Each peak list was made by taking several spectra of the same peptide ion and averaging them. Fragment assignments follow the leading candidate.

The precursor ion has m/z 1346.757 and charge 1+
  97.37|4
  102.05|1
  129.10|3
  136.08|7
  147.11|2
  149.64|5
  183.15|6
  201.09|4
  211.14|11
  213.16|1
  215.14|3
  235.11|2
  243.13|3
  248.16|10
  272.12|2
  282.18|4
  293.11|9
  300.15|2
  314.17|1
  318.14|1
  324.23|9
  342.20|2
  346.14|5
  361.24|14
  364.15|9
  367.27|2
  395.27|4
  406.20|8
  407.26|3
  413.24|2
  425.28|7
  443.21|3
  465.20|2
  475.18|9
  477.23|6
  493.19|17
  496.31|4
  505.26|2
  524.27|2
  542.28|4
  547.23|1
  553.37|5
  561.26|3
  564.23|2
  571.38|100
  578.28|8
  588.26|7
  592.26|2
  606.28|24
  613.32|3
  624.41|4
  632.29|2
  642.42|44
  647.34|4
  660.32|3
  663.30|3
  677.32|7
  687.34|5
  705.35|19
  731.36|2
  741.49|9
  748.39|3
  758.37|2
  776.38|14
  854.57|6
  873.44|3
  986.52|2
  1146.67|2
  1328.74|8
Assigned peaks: 147.11 y1, 248.16 y2, 361.24 y3, 571.38 y5, 642.42 y6, 741.49 y7, 854.57 y8, 1146.67 y10, 201.09 b2, 364.15 b3, 493.19 b4, 606.28 b5, 705.35 b6, 776.38 b7, 873.44 b8, 986.52 b9, 129.10 y1-H2O, 624.41 y6-H2O, 687.34 b6-H2O, 758.37 b7-H2O, 102.05 a1, 465.20 a4, 578.28 a5, 748.39 a7, 1328.74 parent-H2O, 183.15 PI-CO internal, 211.14 PI internal, 213.16 LV internal, 215.14 LT internal, 235.11 AY internal, 243.13 EL internal, 282.18 API internal, 293.11 YE internal, 324.23 PIL internal, 342.20 ELV internal, 395.27 APIL internal, 406.20 YEL internal, 413.24 ELVA internal, 425.28 PILT internal, 477.23 AYEL internal, 505.26 YELV internal, 136.08 Y immonium
Rank 1: EAYELVAPILTK, 99%
Chemical formula: C63H103N13O19
Theoretical neutral mass: 1345.7493 Da
From protein: 6-phosphogluconate dehydrogenase, decarboxylating (gnd, P00350)

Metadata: Derived from Escherichia coli. The fragments were produced by HCD.